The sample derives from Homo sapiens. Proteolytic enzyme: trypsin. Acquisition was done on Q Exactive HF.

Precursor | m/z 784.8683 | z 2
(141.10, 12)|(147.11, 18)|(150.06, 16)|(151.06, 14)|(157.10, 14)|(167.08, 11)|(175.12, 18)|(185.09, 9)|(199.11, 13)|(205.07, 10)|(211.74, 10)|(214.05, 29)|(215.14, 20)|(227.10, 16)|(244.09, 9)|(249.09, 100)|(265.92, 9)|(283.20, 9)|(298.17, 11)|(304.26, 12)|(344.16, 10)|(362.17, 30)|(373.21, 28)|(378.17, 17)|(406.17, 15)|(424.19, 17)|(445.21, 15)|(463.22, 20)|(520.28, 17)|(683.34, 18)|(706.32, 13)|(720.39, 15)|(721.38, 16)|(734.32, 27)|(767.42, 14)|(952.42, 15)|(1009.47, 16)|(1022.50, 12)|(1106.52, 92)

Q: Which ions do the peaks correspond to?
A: y1 = 147.11 | y3 = 373.21 | y4 = 520.28 | y5 = 683.34 | y9 = 1009.47 | y10 = 1106.52 | b2 = 249.09 | b3 = 362.17 | b4 = 463.22 | b2-64 = 185.09 | b3-64 = 298.17 | b3-18 = 344.16 | b4-18 = 445.21 | int TP = 199.11 | int LT = 215.14 | int PGPGD = 424.19

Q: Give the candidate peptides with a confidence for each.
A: TM(+15.99)LTPGPGDYFPEK
Est. probability: 99%

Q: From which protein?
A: Ciliary microtubule associated protein 1A (CIMAP1A, Q96PU9), residues 97 to 110.

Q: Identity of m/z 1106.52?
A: Assignment for m/z 1106.52: y10, i.e. the last 10 residues (PGPGDYFPEK), charge 1+.